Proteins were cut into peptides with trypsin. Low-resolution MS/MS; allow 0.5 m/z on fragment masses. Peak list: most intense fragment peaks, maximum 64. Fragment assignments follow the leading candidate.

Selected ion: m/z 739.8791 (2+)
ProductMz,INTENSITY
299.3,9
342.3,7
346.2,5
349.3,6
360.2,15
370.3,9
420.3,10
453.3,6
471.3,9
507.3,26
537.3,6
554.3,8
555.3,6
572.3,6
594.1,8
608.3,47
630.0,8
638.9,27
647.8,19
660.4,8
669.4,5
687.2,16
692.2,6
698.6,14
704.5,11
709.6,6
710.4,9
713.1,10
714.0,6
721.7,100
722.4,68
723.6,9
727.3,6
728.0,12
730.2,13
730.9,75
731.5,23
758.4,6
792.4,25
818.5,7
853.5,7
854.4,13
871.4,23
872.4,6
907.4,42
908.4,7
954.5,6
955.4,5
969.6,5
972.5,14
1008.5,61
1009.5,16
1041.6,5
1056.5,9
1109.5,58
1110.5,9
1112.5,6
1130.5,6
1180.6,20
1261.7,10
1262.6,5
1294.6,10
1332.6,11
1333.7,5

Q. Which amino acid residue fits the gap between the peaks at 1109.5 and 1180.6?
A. The distance between the peaks is 71.1, which fits the residue mass of alanine (A), 71.0.

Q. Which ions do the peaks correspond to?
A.
349.3  y3 +MAK
420.3  y4 +A
507.3  y5 +S
608.3  y6 +T
792.4  y8 +AI
907.4  y9 +D
1008.5  y10 +T
1109.5  y11 +T
1180.6  y12 +A
1294.6  y13 +N
647.8  y13^2
704.5  y14^2 +L
299.3  b3 +ALN
370.3  b4 +A
471.3  b5 +T
572.3  b6 +T
687.2  b7 +D
758.4  b8 +A
871.4  b9 +I
972.5  b10 +T
1130.5  b12 +SA
1261.7  b13 +M
1332.6  b14 +A
638.9  y13-18^2
453.3  b5-18
554.3  b6-18
669.4  b7-18
853.5  b9-18
854.4  b9-17
954.5  b10-18
1041.6  b11-18
1112.5  b12-18
342.3  a4
730.9  precursor-18^2
872.4  b9 M+1
908.4  y9 M+1
1009.5  y10 M+1
1110.5  y11 M+1
1262.6  b13 M+1
1333.7  b14 M+1

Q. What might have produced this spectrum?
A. ALNATTDAITSAMAK (0.99)